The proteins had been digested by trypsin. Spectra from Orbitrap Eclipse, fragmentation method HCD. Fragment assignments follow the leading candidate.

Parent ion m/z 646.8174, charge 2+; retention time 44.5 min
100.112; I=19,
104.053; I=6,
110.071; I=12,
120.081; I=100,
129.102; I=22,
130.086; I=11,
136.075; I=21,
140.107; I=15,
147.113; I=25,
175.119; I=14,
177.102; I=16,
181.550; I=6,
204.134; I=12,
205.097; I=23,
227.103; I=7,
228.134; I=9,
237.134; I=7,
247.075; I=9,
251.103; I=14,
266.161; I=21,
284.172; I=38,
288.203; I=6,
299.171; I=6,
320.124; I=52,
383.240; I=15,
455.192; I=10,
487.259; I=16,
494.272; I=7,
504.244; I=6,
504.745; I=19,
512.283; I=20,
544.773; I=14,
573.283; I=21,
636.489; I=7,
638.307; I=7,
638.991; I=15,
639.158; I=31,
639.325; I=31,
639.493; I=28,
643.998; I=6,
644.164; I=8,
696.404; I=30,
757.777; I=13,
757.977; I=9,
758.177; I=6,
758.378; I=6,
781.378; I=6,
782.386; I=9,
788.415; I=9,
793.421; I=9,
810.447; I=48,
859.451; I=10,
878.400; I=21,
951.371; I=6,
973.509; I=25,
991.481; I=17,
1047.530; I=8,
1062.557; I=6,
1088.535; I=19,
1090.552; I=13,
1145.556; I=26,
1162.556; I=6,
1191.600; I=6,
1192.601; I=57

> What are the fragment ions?
110.071: imm H
120.081: imm F
129.102: y1-H2O+
130.086: y1-NH3+
136.075: imm Y
147.113: y1+
177.102: a2+
205.097: b2+
237.134: internal VH
266.161: y2-H2O+
284.172: y2+
299.171: internal NK(+56.03)
320.124: b3+
383.240: y3+
487.259: y7++
494.272: y4-H2O+
512.283: y4+
544.773: y8++
573.283: y9++
638.307: parent-NH3++
696.404: y5+
793.421: y6-NH3+
810.447: y6+
973.509: y7+
1088.535: y8+
1145.556: y9+

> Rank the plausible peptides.
FGDYNK(+56.03)EVHK, 90%

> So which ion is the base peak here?
Peak at m/z 120.081, assigned imm F: the immonium ion of phenylalanine.

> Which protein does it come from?
Ezrin (EZR, P15311, Homo sapiens), residues 134 to 143.

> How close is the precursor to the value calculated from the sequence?
We calculate m/z 646.8171, so the error is +0.4 ppm.